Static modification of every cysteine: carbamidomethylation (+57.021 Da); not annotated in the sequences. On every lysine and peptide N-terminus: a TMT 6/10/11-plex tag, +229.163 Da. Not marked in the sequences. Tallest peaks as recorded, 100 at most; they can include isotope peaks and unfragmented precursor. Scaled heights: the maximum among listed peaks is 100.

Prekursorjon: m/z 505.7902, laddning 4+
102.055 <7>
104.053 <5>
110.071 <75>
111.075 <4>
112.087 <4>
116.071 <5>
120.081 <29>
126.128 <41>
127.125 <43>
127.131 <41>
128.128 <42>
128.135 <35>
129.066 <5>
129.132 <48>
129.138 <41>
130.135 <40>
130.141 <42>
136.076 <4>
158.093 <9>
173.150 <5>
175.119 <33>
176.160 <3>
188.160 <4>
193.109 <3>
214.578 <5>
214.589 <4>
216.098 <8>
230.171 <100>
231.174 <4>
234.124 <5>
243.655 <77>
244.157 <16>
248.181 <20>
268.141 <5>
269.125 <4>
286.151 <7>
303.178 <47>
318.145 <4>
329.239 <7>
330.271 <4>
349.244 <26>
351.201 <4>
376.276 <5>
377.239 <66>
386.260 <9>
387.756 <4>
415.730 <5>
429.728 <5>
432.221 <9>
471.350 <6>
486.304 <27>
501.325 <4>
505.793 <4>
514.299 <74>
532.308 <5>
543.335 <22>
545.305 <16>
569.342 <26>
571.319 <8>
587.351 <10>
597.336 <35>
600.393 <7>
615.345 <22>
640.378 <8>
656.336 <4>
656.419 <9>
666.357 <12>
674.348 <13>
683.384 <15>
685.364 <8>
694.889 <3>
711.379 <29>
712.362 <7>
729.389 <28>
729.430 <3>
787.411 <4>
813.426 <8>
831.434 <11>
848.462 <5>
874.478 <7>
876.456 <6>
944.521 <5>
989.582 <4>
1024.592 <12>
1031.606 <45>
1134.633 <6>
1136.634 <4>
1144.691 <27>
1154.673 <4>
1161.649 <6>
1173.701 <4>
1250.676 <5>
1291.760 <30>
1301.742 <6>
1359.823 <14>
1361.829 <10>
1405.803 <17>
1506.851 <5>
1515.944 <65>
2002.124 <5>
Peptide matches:
* FHTNFLKEIEQR 99%
Formula: C87[13C]8H148N22[15N]2O24
Monoisotopic mass: 2019.1307 Da
Precursor mass error: +0.5 ppm
Explained intensity: 70%
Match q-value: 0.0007
From protein: FERM, ARHGEF and pleckstrin domain-containing protein 1 (FARP1, Q9Y4F1)
Protein positions: 594-605
Species: Homo sapiens
Measured neutral mass: 2019.132 Da
Order taken from the database: none
Identified fragments:
imm E 102.055
imm H 110.071
imm H 13C 111.075
imm R-NH3 112.087
imm F 120.081
reporter 126.128
reporter 127.125
reporter 127.131
reporter 128.128
reporter 128.135
reporter 129.132
reporter 129.138
reporter 130.135
reporter 130.141
y(1)-NH3 158.093
y(1) 175.119
TN internal 216.098
tag ion 230.171
tag ion 13C 231.174
y(2)-NH3 286.151
y(2) 303.178
a(1) 349.244
b(1) 377.239
b(5)-H2O 2+ 429.728
y(3) 432.221
LK internal 471.350
a(2) 486.304
precursor 4+ 505.793
b(2) 514.299
y(4) 545.305
a(3) 587.351
b(3)-H2O 597.336
LKE internal 600.393
b(3) 615.345
y(5)-H2O 656.336
y(5) 674.348
y(9)-NH3 2+ 694.889
b(4)-H2O 711.379
b(4)-NH3 712.362
b(4) 729.389
a(5) 848.462
b(5) 876.456
y(6) 1031.606
y(7) 1144.691
y(8) 1291.760
y(9) 1405.803
y(10) 1506.851

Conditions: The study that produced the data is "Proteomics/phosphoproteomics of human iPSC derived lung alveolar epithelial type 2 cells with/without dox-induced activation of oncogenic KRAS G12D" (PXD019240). Sample species: Homo sapiens. Sample details: strain: iPSC line with NKX2-1 GFP and SFTPC tdTomato reporters; material: iPSC-derived alveolar epithelial type 2 cells; genotype: doxycycline-inducible KRAS G12D in AAVS1; extract: whole proteome; tmt mix: doxycycline vs vehicle. Cleaved with trypsin. Measurements were performed with Q Exactive HF-X as the instrument. Fragment peaks have been charge-reduced to 1+ wherever their charge could be determined.